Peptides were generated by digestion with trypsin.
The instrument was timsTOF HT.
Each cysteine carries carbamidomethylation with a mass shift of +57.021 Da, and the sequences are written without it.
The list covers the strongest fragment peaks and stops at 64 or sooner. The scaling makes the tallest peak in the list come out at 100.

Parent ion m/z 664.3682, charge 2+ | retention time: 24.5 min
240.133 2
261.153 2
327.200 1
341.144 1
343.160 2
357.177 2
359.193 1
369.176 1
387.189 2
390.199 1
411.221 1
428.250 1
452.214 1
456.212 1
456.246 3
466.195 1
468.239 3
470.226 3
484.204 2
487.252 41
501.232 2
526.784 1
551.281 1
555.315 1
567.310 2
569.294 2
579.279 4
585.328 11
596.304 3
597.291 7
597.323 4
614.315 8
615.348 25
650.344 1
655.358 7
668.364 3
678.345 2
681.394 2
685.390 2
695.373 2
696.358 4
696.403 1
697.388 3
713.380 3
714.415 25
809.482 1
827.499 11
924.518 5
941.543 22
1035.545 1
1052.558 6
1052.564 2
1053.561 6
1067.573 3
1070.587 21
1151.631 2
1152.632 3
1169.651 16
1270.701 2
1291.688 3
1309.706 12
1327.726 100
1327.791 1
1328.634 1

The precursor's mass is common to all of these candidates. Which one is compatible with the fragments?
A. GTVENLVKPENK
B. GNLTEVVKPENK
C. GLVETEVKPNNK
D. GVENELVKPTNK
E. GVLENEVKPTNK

Answer: A
A count of matched b and y ions gives 16 for A, 9 for B, 3 for C, 3 for D and 3 for E.

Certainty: almost certain, 99%
Fragment matches:
* 240.13 = b3-H2O
* 261.15 = y2
* 341.14 = int PEN
* 343.16 = int VEN
* 357.18 = int ENL
* 359.19 = a4
* 369.18 = b4-H2O
* 387.19 = b4
* 390.20 = y3
* 456.25 = int VENL
* 470.23 = y4-NH3
* 484.20 = b5-NH3
* 487.25 = y4
* 501.23 = b5
* 585.33 = y10^2
* 596.30 = b6-H2O
* 597.29 = b6-NH3
* 614.32 = b6
* 615.35 = y5
* 655.36 = precursor-H2O^2
* 685.39 = a7
* 695.37 = b7-H2O
* 696.36 = b7-NH3
* 696.40 = y6-H2O
* 697.39 = y6-NH3
* 713.38 = b7
* 714.42 = y6
* 809.48 = y7-H2O
* 827.50 = y7
* 924.52 = y8-NH3
* 941.54 = y8
* 1053.56 = y9-NH3
* 1067.57 = b10
* 1070.59 = y9
* 1152.63 = y10-NH3
* 1169.65 = y10
* 1270.70 = y11
* 1327.73 = precursor